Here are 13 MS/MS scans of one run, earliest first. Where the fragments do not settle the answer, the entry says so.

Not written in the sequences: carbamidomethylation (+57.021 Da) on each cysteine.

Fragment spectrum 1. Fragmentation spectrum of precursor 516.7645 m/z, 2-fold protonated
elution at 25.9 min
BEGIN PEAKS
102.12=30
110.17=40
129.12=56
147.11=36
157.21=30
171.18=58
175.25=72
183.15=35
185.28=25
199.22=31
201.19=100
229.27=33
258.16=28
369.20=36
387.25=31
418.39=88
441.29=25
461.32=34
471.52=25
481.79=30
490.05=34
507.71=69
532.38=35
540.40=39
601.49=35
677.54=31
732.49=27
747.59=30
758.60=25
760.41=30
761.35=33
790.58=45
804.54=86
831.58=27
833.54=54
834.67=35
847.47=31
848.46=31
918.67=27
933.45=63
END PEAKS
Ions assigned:
y1 +K	147.11
y4 +PSS	418.39
y7 +DTL	747.59
y8 +G	804.54
y9 +E	933.45
b2 +VE	229.27
y1-H2O	129.12
a2	201.19
a3	258.16
p-H2O++	507.71
Leading candidate: VEGDTLPSSK, probability 0.85
Precursor error: +0.9 ppm
Backbone bonds with an ion: 5 of 9
Order taken from the database: D4-L6, P7-S9

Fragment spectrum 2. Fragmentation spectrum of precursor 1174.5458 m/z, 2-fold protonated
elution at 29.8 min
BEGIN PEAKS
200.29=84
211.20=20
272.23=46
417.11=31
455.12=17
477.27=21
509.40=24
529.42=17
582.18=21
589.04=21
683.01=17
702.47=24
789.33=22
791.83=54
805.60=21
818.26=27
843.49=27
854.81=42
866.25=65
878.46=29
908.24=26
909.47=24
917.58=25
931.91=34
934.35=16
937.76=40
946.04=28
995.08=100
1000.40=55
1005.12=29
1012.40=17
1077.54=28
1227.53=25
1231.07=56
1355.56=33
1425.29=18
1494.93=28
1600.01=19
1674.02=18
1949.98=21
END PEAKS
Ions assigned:
y2 +PR	272.23
y7	789.33
y14	1494.93
y18	1949.98
b2 +AQ	200.29
b8	854.81
b9-H2O	937.76
Leading candidate: AQAKPTQETSEEGDSETSTVPR, probability 0.90
Precursor error: -0.2 ppm
Backbone bonds with an ion: 5 of 21
Order taken from the database: A1-Q2, A3-K4, P5-E8, T9-S15, E16-V20, P21-R22

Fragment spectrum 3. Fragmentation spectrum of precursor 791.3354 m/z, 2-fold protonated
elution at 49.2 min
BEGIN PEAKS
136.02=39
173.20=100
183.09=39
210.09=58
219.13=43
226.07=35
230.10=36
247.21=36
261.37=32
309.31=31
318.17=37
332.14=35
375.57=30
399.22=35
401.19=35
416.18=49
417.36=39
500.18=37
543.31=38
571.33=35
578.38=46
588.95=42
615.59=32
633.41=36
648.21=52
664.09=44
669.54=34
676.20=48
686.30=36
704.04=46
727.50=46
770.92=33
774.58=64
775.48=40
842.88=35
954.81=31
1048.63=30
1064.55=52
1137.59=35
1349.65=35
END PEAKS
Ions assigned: none
Leading candidate: unassigned

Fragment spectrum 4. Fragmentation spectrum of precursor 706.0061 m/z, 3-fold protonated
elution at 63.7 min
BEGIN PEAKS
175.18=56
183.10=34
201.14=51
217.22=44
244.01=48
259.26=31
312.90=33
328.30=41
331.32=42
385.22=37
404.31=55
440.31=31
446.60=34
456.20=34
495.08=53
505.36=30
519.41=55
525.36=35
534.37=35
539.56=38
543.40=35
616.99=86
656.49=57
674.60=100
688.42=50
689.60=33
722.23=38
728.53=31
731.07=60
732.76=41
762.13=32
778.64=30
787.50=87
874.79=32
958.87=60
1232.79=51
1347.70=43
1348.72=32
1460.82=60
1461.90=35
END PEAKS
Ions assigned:
y1 +R	175.18
y3 +TQ	404.31
y4 +D	519.41
y11	1232.79
y11++	616.99
y12 +D	1347.70
y12++	674.60
y14++ +II	787.50
y18++	958.87
b2 +LS	201.14
b6	543.40
b6-H2O or y14+++	525.36
b7 or y5	656.49
y13++ or b15++	731.07
b15 or y13	1460.82
y12 isotope	1348.72
Leading candidate: LSAGDVIIDGGNSNFHDTQR, probability 0.90
Precursor error: -0.8 ppm
Backbone bonds with an ion: 7 of 19
Order taken from the database: L1-S2, A3-V6, G10-H16, T18-Q19

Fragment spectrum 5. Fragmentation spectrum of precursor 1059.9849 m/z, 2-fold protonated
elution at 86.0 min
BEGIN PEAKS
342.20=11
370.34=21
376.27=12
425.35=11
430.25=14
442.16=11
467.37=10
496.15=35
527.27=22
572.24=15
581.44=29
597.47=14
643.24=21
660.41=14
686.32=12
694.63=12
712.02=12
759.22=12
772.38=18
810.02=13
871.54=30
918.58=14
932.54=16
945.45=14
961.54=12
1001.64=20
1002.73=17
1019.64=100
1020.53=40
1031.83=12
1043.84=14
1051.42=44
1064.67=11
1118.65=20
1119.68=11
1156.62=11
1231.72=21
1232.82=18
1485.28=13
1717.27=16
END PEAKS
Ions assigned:
y5	581.44
y9	1019.64
y10 +V	1118.65
y11 +I	1231.72
b6	660.41
b9 +EVI	1001.64
b6-NH3	643.24
b7-NH3	772.38
b8-NH3	871.54
a4	370.34
p-H2O++	1051.42
y9 isotope	1020.53
y10 isotope	1119.68
y11 isotope	1232.82
Leading candidate: QPGDDFEVIVPPEDGYGER, probability 0.90
Precursor error: +0.5 ppm
Backbone bonds with an ion: 5 of 18
Order taken from the database: Q1-F6, E7-V8, P11-D14, G15-R19

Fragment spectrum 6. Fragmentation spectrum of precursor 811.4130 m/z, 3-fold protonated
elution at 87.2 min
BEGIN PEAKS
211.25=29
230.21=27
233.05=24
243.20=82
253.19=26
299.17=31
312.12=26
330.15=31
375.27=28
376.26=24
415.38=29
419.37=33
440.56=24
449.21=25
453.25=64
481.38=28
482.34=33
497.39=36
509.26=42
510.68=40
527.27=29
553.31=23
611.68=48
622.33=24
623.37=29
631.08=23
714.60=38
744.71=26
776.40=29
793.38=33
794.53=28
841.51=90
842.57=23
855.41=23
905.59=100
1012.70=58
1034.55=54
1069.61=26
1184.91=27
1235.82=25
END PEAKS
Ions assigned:
y4	509.26
y5 +I	622.33
y8 +PGE	905.59
y8++	453.25
y9 +E	1034.55
b6	527.27
b18++	841.51
b8-H2O	623.37
Leading candidate: AAIEAAGGTTELISLEPGEIQSM(ox)K, probability 0.90
Precursor error: +0.8 ppm
Backbone bonds with an ion: 6 of 23
Order taken from the database: A1-A6, G7-L15, P17-G18, Q21-K24

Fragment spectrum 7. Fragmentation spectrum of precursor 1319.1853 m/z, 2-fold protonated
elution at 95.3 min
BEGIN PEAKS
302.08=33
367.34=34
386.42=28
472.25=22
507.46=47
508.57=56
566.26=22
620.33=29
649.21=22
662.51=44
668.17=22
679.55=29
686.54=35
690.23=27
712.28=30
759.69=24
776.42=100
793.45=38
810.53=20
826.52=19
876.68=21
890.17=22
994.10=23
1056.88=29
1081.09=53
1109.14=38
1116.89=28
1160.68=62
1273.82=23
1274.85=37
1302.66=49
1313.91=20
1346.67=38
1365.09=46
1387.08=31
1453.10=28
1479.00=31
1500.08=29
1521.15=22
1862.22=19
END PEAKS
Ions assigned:
y5	507.46
y7 +GD	679.55
y8 +P	776.42
y12	1160.68
y13 +I	1273.82
y14 +L	1387.08
y15 +L	1500.08
b14	1365.09
b19	1862.22
y7-NH3	662.51
y8-NH3	759.69
b9-NH3	810.53
Leading candidate: VAVADVGTNSSHLLIAEALPGDAGGFR, probability 0.90
Precursor error: +0.1 ppm
Backbone bonds with an ion: 7 of 26
Order taken from the database: V1-H12, A16-L19, G21-D22, A23-R27

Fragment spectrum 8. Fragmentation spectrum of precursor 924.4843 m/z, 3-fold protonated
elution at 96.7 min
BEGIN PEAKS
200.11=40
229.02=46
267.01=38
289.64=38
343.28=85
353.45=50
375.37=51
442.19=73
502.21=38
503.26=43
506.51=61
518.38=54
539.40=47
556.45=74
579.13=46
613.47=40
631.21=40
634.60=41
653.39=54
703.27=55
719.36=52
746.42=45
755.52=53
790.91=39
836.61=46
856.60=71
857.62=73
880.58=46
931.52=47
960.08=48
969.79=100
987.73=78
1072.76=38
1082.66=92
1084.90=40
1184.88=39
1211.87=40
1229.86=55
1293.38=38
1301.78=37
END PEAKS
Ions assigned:
y3 +PVK	343.28
y5 +NV	556.45
y7 +AQ	755.52
y8 +T	856.60
y9 +L	969.79
y10 +I	1082.66
y11 +E	1211.87
y22++	1229.86
b9	931.52
Leading candidate: GQKPGEGYNIQQM(ox)LEILTAQNVPVK, probability 0.90
Precursor error: -0.5 ppm
Backbone bonds with an ion: 9 of 24
Order taken from the database: G1-K3, P4-N9, I10-L14, A19-Q20, N21-V22, P23-K25

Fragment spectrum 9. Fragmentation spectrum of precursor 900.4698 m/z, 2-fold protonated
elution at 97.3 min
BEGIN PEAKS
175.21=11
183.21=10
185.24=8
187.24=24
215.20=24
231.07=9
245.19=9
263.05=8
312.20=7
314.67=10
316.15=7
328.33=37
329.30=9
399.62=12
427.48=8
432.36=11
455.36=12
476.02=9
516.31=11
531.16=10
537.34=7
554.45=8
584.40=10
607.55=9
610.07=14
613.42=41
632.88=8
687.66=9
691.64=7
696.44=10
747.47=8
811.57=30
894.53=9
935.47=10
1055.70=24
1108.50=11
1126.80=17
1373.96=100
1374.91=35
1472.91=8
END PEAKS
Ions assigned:
y6	516.31
y7 +P	613.42
y9 +PT	811.57
y11 +PF	1055.70
y12 +A	1126.80
y2-NH3	187.24
y8-H2O	696.44
Leading candidate: AGIDFGIAPFPTPPGASGK, probability 0.90
Precursor error: -0.2 ppm
Backbone bonds with an ion: 5 of 18
Order taken from the database: A1-I7, P9-F10, P11-T12, P14-K19

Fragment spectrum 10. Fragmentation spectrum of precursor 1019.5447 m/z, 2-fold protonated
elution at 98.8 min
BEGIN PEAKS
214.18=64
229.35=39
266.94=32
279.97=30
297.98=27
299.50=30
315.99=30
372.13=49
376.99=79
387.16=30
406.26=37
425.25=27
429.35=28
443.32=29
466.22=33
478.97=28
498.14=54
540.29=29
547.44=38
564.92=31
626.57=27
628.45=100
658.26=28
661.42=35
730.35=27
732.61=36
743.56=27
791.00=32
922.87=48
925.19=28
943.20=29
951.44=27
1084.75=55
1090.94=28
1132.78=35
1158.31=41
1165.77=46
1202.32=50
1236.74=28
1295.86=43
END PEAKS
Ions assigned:
y5	628.45
y11	1295.86
y6 or b7	743.56
Leading candidate: KGDEIEAVILNIDPVEQR, probability 0.60

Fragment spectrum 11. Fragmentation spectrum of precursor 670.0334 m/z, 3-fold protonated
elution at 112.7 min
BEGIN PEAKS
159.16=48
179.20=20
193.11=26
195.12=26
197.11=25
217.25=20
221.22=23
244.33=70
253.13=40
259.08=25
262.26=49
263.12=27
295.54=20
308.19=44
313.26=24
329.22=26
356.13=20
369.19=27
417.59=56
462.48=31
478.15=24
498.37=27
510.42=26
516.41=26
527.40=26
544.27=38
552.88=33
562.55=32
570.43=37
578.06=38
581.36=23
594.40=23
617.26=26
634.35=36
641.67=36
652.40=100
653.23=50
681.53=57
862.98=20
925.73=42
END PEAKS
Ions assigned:
y2 +PK	244.33
y5 +QGD	544.27
y18++	925.73
b4	329.22
y5-NH3	527.40
b6-H2O	510.42
Leading candidate: ASLGAQLSGLWPALVQGDPK, probability 0.90
Precursor error: -0.3 ppm
Backbone bonds with an ion: 4 of 19
Order taken from the database: A1-S2, L3-G4, A5-V15, Q16-D18, P19-K20

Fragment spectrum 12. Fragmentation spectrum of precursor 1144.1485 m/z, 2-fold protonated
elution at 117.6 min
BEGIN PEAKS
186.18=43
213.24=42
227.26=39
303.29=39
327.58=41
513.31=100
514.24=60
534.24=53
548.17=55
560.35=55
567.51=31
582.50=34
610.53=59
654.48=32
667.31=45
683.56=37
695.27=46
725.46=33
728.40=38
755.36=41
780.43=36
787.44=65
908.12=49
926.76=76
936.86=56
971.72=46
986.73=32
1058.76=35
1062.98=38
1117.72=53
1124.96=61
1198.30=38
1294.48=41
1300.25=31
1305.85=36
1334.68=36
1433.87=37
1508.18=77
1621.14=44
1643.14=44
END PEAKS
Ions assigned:
y5	513.31
y7 +VL	725.46
y11	1124.96
y13++ +QL	683.56
y15 +AA	1508.18
y16 +I	1621.14
b8	667.31
b9 +I	780.43
Leading candidate: AAGGNPAQIAAQLAQTVVLPAGIR, probability 0.90
Precursor error: +0.7 ppm
Backbone bonds with an ion: 6 of 23
Order taken from the database: A1-Q8, Q12-L13, A14-V17, V18-L19, P20-R24

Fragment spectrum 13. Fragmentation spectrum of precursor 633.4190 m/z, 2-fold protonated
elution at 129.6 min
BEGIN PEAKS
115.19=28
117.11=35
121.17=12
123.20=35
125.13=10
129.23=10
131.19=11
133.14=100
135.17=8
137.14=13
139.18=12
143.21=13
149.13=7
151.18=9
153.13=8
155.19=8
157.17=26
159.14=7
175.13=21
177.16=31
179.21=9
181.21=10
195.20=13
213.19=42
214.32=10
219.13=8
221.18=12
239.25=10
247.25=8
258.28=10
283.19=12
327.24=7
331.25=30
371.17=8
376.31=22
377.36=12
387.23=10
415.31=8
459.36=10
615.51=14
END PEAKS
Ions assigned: none
Leading candidate: no peptide assigned

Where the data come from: Enzymatic digestion was performed using trypsin. Ion dissociation was performed by HCD. Low-resolution MS/MS; allow 0.5 m/z on fragment masses.